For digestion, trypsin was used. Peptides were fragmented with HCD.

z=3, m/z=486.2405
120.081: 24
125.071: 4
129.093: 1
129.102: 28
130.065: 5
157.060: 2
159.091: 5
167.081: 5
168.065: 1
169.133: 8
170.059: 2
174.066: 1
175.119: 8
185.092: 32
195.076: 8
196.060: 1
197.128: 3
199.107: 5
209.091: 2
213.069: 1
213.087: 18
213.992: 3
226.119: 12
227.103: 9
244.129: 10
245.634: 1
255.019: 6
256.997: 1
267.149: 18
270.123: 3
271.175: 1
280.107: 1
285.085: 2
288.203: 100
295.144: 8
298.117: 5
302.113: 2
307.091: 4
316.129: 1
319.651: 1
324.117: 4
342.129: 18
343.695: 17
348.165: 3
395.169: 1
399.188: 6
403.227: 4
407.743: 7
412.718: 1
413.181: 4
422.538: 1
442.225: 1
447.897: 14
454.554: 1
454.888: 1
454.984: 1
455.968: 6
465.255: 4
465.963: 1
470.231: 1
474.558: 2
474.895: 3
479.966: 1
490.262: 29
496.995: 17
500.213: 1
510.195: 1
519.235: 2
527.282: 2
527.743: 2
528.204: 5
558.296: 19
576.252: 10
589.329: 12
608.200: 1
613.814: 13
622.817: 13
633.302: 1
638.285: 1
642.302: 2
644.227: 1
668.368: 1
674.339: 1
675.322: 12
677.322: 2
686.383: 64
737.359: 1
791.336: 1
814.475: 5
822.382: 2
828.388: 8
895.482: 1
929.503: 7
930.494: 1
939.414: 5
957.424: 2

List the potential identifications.
DPEWDKPVSDIR
Assignment confidence: 0.99

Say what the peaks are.
159.09: imm W; 169.13: internal PV-28; 175.12: y(1); 185.09: a(2); 195.08: b(2)-18; 197.13: internal PV; 199.11: internal PE-28; 209.09: internal PE-18; 213.09: b(2); 227.10: internal PE; 244.13: internal DK; 245.63: y(4)^2; 271.18: y(2)-17; 288.20: y(2); 298.12: internal EW-18; 302.11: internal WD; 316.13: internal EW; 324.12: b(3)-18; 342.13: b(3); 343.70: y(6)^2; 395.17: internal PEW-18; 399.19: internal PVSD; 403.23: y(3); 407.74: y(7)^2; 413.18: internal PEW; 447.90: y(11)^3; 465.26: y(8)^2; 490.26: y(4); 500.21: a(4); 510.20: b(4)-18; 519.24: b(9)-17^2; 527.74: b(9)^2; 528.20: b(4); 558.30: y(9)^2; 576.25: b(10)-18^2; 589.33: y(5); 613.81: y(10)-18^2; 622.82: y(10)^2; 668.37: y(6)-18; 686.38: y(6); 814.48: y(7); 929.50: y(8)